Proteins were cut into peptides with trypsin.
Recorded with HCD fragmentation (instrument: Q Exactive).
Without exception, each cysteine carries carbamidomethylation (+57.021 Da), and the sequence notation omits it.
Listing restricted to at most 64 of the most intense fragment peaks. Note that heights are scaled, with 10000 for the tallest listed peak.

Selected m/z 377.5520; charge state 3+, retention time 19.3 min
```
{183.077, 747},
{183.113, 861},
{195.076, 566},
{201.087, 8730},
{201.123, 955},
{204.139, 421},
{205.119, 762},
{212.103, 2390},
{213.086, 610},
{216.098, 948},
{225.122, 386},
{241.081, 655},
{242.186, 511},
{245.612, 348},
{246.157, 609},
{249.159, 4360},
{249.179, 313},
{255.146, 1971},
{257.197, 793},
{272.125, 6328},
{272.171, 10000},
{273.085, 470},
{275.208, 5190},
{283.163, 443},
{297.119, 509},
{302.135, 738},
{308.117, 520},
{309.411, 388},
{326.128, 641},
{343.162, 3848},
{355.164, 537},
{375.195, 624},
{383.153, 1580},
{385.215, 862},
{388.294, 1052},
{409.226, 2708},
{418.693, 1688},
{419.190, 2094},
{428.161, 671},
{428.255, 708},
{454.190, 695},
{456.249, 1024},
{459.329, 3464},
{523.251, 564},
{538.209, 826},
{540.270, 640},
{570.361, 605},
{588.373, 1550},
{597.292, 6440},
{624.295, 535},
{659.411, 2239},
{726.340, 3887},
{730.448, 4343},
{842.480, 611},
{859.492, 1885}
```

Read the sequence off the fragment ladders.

The precursor ion at m/z 377.5520 carries charge 3+, so its neutral mass is 1129.634 Da.

y series | from C-terminus | start H2O + H+ (19.018):
y2 275.208: +256.190 = perhaps K + K
y3 388.294: +113.086 = L/I
y4 459.329: +71.035 = A
y5 588.373: +129.044 = E
y6 659.411: +71.038 = A
y7 730.448: +71.037 = A
y8 859.492: +129.044 = E
Intact peptide (MH+) less the final y ion: 271.15 = a stretch that the mass alone does not identify

These singly charged ions give only part of the sequence: (271.15 Da)EAAEAL(256.190 Da). L is written for L/I.

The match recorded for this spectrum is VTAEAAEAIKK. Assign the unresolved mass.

Gap 271.15 -> VTA (271.153)
Gap 256.190 -> KK (256.190)
The peptide's calculated mass is 1129.634 Da.

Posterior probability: 0.99
Peak annotations:
int(AEA): 272.125
y2: 275.208
y7: 730.448
int(AEAA): 343.162
y4: 459.329
y6: 659.411
y8: 859.492
y5: 588.373
y3: 388.294
b2: 201.123
b2-H2O: 183.113
y2-H2O: 257.197
int(TAE): 302.135
y5-H2O: 570.361